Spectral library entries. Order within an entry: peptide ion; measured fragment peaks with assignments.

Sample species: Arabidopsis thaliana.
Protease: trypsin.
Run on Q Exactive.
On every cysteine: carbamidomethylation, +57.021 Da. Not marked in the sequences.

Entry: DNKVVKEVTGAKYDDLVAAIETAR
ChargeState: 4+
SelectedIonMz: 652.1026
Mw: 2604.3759
mz: [347.209, 439.230, 457.218, 476.248, 516.610, 556.311, 572.976, 583.316, 589.332, 592.649, 606.986, 616.332, 649.328, 660.369, 731.411, 763.364, 774.412, 779.366, 813.444, 822.915, 830.472, 831.925, 849.420, 858.945, 864.418, 874.458, 878.440, 879.956, 888.466, 912.522, 923.982, 938.001, 960.009, 973.521, 991.521, 1009.033, 1120.552, 1141.624, 1319.680, 1418.745]
intensity: [0.14, 0.06, 0.14, 0.44, 0.05, 0.12, 0.04, 0.18, 0.48, 0.09, 0.06, 0.11, 0.04, 0.60, 1.00, 0.05, 0.16, 0.12, 0.06, 0.06, 0.12, 0.34, 0.05, 0.04, 0.07, 0.14, 0.21, 0.07, 0.74, 0.08, 0.13, 0.19, 0.06, 0.10, 0.06, 0.14, 0.05, 0.18, 0.14, 0.08]
ion: ["y(3)", "b(4)-H2O", null, "y(4)", "b(14)+++", "b(5)", null, null, "y(5)", "b(16)+++", null, null, null, "y(6)", "y(7)", null, "b(14)++", null, "b(7)", "b(15)-H2O++", "y(8)", "b(15)++", null, null, null, null, null, "b(16)-NH3++", "b(16)++", "b(8)", null, "b(17)++", null, "b(18)++", null, "b(19)++", null, "b(11)", null, null]
Assignment confidence: firm

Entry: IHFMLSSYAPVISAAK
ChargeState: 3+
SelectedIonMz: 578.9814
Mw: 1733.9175
mz: [343.221, 376.231, 398.197, 489.300, 529.262, 582.277, 588.380, 642.348, 672.404, 685.427, 711.329, 729.368, 756.472, 780.393, 798.396, 816.404, 866.319, 872.534, 929.390, 961.467, 1044.412]
intensity: [0.42, 0.15, 0.27, 0.28, 0.16, 0.12, 0.11, 0.30, 0.10, 1.00, 0.09, 0.09, 0.16, 0.25, 0.46, 0.18, 0.07, 0.15, 0.19, 0.20, 0.16]
ion: ["y(7)++", null, null, "y(5)", "b(4)", null, "y(6)", "b(5)", null, "y(7)", null, "b(6)", "y(8)", null, "b(7)-H2O", "b(7)", null, null, null, "b(8)-H2O", null]
Assignment confidence: firm